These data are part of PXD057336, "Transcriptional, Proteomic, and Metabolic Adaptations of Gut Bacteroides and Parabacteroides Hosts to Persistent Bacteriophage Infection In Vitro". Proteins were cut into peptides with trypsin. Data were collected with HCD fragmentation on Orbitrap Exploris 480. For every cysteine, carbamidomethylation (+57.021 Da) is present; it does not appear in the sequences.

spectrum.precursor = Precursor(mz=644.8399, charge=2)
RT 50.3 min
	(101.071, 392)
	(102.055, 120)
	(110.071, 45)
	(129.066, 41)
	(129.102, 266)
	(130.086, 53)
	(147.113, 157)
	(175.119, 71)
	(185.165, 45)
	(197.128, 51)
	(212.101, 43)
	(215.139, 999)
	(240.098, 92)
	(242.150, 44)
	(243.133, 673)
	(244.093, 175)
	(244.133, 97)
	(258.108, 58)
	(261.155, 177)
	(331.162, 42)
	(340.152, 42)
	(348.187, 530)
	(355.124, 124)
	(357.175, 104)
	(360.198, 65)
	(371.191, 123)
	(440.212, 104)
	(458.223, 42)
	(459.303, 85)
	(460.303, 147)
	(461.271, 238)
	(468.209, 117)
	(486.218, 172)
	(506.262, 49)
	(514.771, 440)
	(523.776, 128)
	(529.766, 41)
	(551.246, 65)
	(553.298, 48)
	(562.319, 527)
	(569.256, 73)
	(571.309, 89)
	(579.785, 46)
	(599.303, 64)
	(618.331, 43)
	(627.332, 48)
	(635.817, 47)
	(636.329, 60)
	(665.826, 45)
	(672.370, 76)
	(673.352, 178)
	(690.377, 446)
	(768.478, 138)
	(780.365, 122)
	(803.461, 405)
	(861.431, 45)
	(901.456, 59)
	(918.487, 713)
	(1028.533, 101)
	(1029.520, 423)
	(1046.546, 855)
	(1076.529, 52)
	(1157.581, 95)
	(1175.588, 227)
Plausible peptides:
1) LEQDLQTLSNK (0.99)
Chemical formula: C54H93N15O21 | Theoretical neutral mass: 1287.6670 Da | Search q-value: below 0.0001 | Order not shown by the fragments: none
What each peak is:
147.113,y1
261.155,y2
348.187,y3
461.271,y4
562.319,y5
690.377,y6
803.461,y7
918.487,y8
1046.546,y9
523.776,y9(2+)
1175.588,y10
243.133,b2
371.191,b3
486.218,b4
599.303,b5
1028.533,b9
129.102,y1-H2O
130.086,y1-NH3
331.162,y3-NH3
672.370,y6-H2O
673.352,y6-NH3
901.456,y8-NH3
1029.520,y9-NH3
514.771,y9-H2O(2+)
1157.581,y10-H2O
579.785,y10-NH3(2+)
468.209,b4-H2O
215.139,a2
458.223,a4
571.309,a5
636.329,p-NH3(2+)
240.098,int(EQ-H2O)
242.150,int(LQ)
244.093,int(QD)
258.108,int(EQ)
357.175,int(QDL)
101.071,imm. Q
102.055,imm. E